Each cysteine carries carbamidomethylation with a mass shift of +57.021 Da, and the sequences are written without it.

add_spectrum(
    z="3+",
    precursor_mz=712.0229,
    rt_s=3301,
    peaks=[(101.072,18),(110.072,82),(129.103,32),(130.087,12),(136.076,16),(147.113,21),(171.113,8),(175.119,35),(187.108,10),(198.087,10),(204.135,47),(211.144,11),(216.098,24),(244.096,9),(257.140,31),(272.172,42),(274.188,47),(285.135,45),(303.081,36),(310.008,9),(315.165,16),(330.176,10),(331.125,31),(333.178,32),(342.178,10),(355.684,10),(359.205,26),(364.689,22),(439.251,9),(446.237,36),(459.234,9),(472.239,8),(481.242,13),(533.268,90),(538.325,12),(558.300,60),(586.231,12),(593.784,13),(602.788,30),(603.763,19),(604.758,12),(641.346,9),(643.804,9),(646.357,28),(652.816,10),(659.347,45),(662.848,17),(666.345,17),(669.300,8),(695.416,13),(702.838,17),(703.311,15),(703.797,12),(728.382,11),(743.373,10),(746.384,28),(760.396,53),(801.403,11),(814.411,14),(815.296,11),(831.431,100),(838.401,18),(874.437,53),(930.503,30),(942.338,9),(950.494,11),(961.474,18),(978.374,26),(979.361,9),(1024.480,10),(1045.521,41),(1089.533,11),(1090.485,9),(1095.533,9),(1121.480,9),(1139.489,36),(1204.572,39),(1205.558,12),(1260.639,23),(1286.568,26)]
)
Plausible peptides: {"RQSSVTSQSQDVANLSSPSR": "very high, 99%"}
PTMs: none
Chemical formula: C84H144N30O35
Theoretical neutral mass: 2133.0410 Da
Precursor error: +2.7 ppm
Intensity explained: 56%
Bonds covered: 15 of 19
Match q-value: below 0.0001
Identified fragments: 175.119: y1; 359.205: y3; 446.237: y4; 533.268: y5; 646.357: y6; 760.396: y7; 831.431: y8; 930.503: y9; 1045.521: y10; 1260.639: y12; 838.401: y16^2+; 459.234: b4; 558.300: b5; 659.347: b6; 330.176: b6^2+; 746.384: b7; 874.437: b8; 961.474: b9; 481.242: b9^2+; 1089.533: b10; 1204.572: b11; 602.788: b11^2+; 801.403: b15^2+; 342.178: y3-NH3; 315.165: y6-NH3^2+; 743.373: y7-NH3; 814.411: y8-NH3; 641.346: b6-H2O; 728.382: b7-H2O; 364.689: b7-H2O^2+; 472.239: b9-H2O^2+; 593.784: b11-H2O^2+; 643.804: b12-NH3^2+; 171.113: int. VA; 187.108: int. SV; 198.087: int. QS-H2O; 216.098: int. QS; 244.096: int. QD; 331.125: int. SQD; 101.072: immonium Q

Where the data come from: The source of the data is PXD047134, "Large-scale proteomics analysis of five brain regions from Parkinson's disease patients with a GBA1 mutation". The origin of the sample is Homo sapiens. Recorded for this sample: material: brain tissue; clinical group: idiopathic Parkinson's disease. Digestion: trypsin. Run on Q Exactive HF, fragmented with HCD.